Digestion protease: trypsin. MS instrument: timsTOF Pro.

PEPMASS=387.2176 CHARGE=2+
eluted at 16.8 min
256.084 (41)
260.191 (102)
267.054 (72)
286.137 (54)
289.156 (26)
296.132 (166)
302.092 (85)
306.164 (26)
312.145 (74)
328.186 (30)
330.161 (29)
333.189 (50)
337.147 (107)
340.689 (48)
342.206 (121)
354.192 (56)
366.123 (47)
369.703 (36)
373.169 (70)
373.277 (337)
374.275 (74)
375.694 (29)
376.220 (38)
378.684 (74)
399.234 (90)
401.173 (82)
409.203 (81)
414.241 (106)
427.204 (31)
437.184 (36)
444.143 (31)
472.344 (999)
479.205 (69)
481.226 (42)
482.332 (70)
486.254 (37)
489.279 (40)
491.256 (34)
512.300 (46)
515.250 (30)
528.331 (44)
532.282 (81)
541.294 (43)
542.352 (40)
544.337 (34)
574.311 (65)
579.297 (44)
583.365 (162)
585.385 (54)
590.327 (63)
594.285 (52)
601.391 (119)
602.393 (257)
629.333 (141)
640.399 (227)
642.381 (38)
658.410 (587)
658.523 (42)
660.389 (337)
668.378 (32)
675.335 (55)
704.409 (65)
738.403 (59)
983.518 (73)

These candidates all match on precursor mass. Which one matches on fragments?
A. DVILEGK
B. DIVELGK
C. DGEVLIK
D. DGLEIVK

The answer is C. Count of matched b and y ions: 2 for A, 2 for B, 5 for C and 3 for D.

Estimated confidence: 90%
Identified fragments:
m/z 260.191: y2
m/z 286.137: internal GEV
m/z 302.092: b3
m/z 373.169: a4
m/z 373.277: y3
m/z 401.173: b4
m/z 472.344: y4
m/z 601.391: y5
m/z 640.399: y6-H2O
m/z 658.410: y6